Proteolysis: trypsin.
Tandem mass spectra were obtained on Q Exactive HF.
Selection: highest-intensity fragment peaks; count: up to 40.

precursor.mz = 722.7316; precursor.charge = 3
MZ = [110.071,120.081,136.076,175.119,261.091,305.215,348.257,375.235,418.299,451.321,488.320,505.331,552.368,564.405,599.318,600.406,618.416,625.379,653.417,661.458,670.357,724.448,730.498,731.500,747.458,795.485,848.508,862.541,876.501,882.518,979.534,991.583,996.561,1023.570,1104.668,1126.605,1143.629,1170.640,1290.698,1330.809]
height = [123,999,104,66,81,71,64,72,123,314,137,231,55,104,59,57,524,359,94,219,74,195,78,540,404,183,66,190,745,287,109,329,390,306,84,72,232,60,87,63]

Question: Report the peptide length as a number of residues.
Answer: The peptide is 16 residues long.

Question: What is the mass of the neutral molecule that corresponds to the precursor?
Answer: The expression (m/z − 1.00728) × 3 evaluates to 2165.173 Da.

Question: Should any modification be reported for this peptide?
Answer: Yes, modified as follows: a TMTpro tag on the N-terminus.

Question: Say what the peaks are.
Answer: 175.119 [y1+ +R]; 375.235 [y3+ +LS]; 488.320 [y4+ +L]; 625.379 [y5+ +H]; 724.448 [y6+ +V]; 795.485 [y7+ +A]; 882.518 [y8+ +S]; 996.561 [y9+ +N]; 1143.629 [y10+ +F]; 1290.698 [y11+ +F]; 418.299 [b1+ +[TMTpro]-L]; 505.331 [b2+ +S]; 618.416 [b3+ +L]; 747.458 [b4+ +E]; 876.501 [b5+ +E]; 1023.570 [b6+ +F]; 1170.640 [b7+ +F]; 979.534 [y9-NH3+]; 1126.605 [y10-NH3+]; 600.406 [b3-H2O+]; 848.508 [a5+]; 110.071 [imm H]; 120.081 [imm F]; 305.215 [cleaved tag]

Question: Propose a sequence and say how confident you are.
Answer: [TMTpro]-LSLEEFFNSAVHLLSR, probability 0.99

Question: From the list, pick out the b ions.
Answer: b1, b2, b3, b4, b5, b6 and b7.

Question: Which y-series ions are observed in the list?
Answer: y1, y3, y4, y5, y6, y7, y8, y9, y10 and y11.

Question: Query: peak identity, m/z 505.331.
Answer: The peak at m/z 505.331 belongs to b2+, i.e. the first 2 residues (LS), charge 1+.

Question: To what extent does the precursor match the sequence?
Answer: The error is -3.5 ppm relative to the theoretical m/z of 722.7341.